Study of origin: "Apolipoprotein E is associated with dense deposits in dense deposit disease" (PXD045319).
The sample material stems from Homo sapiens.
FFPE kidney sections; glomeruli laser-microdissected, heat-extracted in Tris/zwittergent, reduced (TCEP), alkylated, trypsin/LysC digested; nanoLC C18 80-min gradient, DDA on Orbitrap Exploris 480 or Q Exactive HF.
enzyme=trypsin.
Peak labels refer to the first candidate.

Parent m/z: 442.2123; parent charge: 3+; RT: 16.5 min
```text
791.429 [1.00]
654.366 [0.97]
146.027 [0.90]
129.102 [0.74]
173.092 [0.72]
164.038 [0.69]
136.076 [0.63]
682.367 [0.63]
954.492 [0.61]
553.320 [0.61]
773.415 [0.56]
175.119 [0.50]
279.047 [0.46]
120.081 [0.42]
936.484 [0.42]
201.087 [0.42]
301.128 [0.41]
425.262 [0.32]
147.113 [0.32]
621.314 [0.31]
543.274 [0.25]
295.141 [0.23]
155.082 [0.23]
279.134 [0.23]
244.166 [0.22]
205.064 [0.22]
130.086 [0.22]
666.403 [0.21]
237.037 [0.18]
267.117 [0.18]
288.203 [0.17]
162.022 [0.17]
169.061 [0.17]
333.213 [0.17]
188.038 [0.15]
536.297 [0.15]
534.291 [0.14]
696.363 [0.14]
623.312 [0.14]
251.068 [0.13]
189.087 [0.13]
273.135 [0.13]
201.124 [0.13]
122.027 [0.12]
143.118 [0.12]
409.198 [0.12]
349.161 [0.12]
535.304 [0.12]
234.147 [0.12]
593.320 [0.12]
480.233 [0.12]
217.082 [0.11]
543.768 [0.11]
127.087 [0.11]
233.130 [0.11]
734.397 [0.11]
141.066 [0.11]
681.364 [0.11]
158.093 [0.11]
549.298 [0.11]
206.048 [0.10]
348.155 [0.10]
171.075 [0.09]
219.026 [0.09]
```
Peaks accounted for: 136.076 = immonium Y, 141.066 = a2, 158.093 = y1-NH3, 169.061 = b2, 175.119 = y1, 288.203 = y2, 425.262 = y3, 536.297 = y4-NH3, 543.274 = y8^2, 553.320 = y4, 654.366 = y5, 773.415 = y6-H2O, 791.429 = y6, 936.484 = y7-H2O, 954.492 = y7
Best candidate: (pyro)-QGAMYHTQHLR
How sure: 99%
Alternatives: n/a
Modified residues: cyclisation to pyroglutamate on the N-terminus
Elemental formula: C57H85N19O16S
Calculated mass: 1323.6142 Da
Precursor error: +0.6 ppm
Bonds covered: 9 of 10
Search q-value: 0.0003
Protein: Tensin-1 (TNS1, Q9HBL0)
Location: 579-589
Observed mass: 1323.615 Da
Stretches of unproven order: Q1-G2